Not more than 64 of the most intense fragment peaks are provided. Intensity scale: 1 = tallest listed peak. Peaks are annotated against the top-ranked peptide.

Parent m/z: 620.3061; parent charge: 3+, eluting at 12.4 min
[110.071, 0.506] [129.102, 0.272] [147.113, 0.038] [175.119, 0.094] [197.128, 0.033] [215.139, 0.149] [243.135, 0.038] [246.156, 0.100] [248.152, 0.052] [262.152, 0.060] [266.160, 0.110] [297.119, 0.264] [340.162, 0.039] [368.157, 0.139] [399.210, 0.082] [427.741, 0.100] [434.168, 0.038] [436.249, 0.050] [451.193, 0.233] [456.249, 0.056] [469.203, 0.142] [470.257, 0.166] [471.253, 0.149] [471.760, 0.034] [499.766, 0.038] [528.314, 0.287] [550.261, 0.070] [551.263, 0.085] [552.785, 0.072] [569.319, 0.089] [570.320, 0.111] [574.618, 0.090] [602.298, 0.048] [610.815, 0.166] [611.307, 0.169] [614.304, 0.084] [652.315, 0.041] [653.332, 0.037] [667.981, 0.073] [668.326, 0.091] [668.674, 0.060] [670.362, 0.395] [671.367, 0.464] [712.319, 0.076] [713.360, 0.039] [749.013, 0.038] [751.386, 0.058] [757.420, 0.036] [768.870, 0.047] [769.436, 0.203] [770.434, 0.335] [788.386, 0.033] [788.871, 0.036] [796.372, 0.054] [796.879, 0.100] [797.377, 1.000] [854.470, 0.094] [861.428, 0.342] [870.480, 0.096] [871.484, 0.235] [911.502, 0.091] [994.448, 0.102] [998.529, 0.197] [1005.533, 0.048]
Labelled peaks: y1 at 175.119 | y2 at 246.156 | y10++ at 552.785 | y13++ at 712.319 | y14++ at 768.870 | y15++ at 797.377 | y16++ at 861.428 | y16+++ at 574.618 | b2 at 266.160 | y15-H2O++ at 788.386 | y15-NH3++ at 788.871 | b2-H2O at 248.152 | p-H2O+++ at 614.304 | imm(H) at 110.071
Sequence: HKGITCDRCGVEVTNAR - 90%
Modifications: none
Formula: C74H127N27O25S2
Theoretical neutral mass: 1857.8938 Da
Error: +1.4 ppm
Explained intensity: 30%
Backbone bonds with an ion: 7 of 16
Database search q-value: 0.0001
Species: Akkermansia muciniphila
Neutral mass: 1857.896 Da
Likely interfering peptide: ELSGPTQPGVQK/2 at m/z 620.83, with y1 at 147.113 | b2 at 243.135 | y5 at 528.314 | y7 at 757.420 | y8 at 854.470 | y10 at 998.529

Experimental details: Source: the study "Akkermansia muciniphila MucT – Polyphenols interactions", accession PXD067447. Species sampled: Akkermansia muciniphila ATCC BAA-835. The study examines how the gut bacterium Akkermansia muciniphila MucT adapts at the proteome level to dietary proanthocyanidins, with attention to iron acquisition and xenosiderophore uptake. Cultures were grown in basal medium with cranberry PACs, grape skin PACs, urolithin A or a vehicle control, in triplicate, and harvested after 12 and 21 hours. Conditions of this sample: strain: MucT (ATCC BAA-835); material: cells; medium: basal medium; treatment: vehicle control; time: 12 h. The enzyme used for digestion was trypsin. Instrument = Orbitrap Exploris 480; fragmentation = HCD.